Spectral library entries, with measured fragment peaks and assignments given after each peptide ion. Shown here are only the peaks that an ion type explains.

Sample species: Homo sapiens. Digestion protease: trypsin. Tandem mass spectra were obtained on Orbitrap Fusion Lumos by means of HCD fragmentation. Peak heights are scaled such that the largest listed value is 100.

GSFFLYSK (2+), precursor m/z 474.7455
117.066=10.69 "a2"
120.081=100.00 "imm F"
127.050=1.98 "b2-H2O"
129.102=8.93 "y1-H2O"
130.086=4.91 "y1-NH3"
136.076=8.15 "imm Y"
145.061=12.93 "b2"
147.113=12.12 "y1"
207.113=13.84 "internal SF-CO"
216.134=8.66 "y2-H2O"
217.118=1.13 "y2-NH3"
223.108=2.23 "internal YS-CO"
233.165=11.47 "internal FL-CO"
234.145=43.68 "y2"
235.108=3.89 "internal SF"
249.160=5.46 "internal LY-CO"
251.103=3.37 "internal YS"
261.160=12.24 "internal FL"
264.134=1.39 "a3"
267.149=24.72 "internal FF-CO"
274.119=29.03 "b3-H2O"
277.155=2.90 "internal LY"
292.129=5.18 "b3"
295.144=18.74 "internal FF"
329.184=1.29 "y5²⁺"
364.165=1.22 "internal SFF-H2O"
364.187=1.77 "internal LYS"
379.199=5.06 "y3-H2O"
382.176=1.19 "internal SFF"
397.208=47.34 "y3"
402.718=39.79 "y6²⁺"
408.228=5.83 "internal FFL"
411.203=3.78 "a4"
421.187=2.07 "b4-H2O"
424.223=2.77 "internal FLY"
439.198=3.54 "b4"
446.234=2.78 "y7²⁺"
465.740=28.81 "p-H2O²⁺"
492.282=1.80 "y4-H2O"
510.292=51.90 "y4"
511.255=1.29 "internal FLYS"
524.287=1.57 "a5"
534.271=2.06 "b5-H2O"
552.282=2.07 "b5"
639.350=1.50 "y5-H2O"
657.360=73.14 "y5"
697.334=1.13 "b6-H2O"
804.428=32.35 "y6"
Confidence: secure, 99%